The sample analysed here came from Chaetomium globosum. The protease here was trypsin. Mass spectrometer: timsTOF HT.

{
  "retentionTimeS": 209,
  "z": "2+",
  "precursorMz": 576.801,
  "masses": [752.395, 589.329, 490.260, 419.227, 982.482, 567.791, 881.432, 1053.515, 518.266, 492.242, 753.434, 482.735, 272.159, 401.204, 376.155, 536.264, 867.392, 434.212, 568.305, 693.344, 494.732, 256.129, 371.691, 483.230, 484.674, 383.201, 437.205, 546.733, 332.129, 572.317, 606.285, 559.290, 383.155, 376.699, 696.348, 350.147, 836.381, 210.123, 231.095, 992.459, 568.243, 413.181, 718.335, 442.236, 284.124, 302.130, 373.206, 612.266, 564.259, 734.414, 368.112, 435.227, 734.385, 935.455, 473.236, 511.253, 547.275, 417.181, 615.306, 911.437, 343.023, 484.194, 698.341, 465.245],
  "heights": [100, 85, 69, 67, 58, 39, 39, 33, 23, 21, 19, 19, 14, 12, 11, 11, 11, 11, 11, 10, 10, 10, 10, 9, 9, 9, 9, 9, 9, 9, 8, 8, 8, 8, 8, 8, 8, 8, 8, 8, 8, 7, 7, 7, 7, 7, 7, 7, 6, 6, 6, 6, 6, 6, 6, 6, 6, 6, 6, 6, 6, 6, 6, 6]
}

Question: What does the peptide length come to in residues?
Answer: 11 residues in total.

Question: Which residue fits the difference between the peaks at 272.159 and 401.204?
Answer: The gap comes to 129.045. The residue that fits is glutamate (E), residue mass 129.043.

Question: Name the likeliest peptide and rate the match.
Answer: VATEYVAGNTK, 99%

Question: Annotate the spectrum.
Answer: 231.095 (internal TE); 272.159 (b3); 373.206 (a4); 376.699 (y7^2); 401.204 (b4); 419.227 (y4); 473.236 (y5-17); 482.735 (y9-18^2); 483.230 (y9-17^2); 490.260 (y5); 518.266 (y10-18^2); 564.259 (b5); 567.791 (prec-18^2); 589.329 (y6); 752.395 (y7); 881.432 (y8); 982.482 (y9); 1053.515 (y10)

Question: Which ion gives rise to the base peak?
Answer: The signal at m/z 752.395 corresponds to y7, namely the last 7 residues (YVAGNTK), charge 1+.

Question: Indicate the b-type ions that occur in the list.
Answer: b3, b4 and b5.

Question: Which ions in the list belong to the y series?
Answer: y4, y5, y6, y7, y8, y9 and y10.

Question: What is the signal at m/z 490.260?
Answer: The m/z 490.260 peak is y5, meaning the last 5 residues (AGNTK), charge 1+.